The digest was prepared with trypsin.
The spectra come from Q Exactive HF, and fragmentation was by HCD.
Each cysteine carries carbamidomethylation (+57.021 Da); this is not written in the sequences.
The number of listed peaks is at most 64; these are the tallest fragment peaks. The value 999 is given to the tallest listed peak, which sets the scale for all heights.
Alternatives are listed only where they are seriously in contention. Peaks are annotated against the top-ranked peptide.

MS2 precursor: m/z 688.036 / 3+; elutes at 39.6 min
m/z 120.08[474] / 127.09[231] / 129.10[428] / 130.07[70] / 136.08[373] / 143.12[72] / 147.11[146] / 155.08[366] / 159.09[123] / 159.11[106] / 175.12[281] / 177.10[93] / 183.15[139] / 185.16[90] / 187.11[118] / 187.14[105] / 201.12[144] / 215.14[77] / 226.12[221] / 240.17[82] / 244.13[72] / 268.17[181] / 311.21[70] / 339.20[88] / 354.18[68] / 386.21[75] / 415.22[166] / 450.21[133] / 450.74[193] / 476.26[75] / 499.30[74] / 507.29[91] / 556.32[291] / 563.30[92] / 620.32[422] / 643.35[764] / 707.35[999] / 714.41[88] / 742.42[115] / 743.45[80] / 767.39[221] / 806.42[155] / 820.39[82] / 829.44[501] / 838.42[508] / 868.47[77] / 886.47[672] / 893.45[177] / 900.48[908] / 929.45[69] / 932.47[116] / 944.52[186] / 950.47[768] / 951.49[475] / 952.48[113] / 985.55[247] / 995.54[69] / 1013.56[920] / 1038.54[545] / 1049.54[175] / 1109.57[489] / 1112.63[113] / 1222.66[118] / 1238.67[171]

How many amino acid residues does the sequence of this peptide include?
A total of 20 residues.

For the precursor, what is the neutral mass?
It is 2061.086 Da, since (m/z − 1.00728) × 3 gives that value.

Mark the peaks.
y(1) = 175.12, y(3) = 450.21, y(4) = 563.30, y(5) = 620.32, y(6) = 707.35, y(6)²⁺ = 354.18, y(7) = 806.42, y(8) = 893.45, y(9) = 950.47, y(10) = 1049.54, b(7) = 714.41, b(8) = 829.44, b(8)²⁺ = 415.22, b(9) = 900.48, b(9)²⁺ = 450.74, b(10) = 1013.56, b(10)²⁺ = 507.29, b(11) = 1112.63, y(3)-CH4SO = 386.21, y(4)-CH4SO = 499.30, y(5)-CH4SO = 556.32, y(6)-CH4SO = 643.35, y(7)-CH4SO = 742.42, y(9)-CH4SO = 886.47, b(3)-H2O = 311.21, b(10)-H2O = 995.54, b(13)-H2O = 1238.67, int(SV-CO) = 159.11, int(SV) = 187.11, int(VT) = 201.12, int(VGS-H2O) = 226.12, int(VGS) = 244.13

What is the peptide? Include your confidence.
  KVTTNVADALVGSVSGLQM[Oxidation]R [near certain, 99%]

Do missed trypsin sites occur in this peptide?
Missed sites: 1, after K1.

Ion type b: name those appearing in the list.
b7, b8, b9, b10 and b11.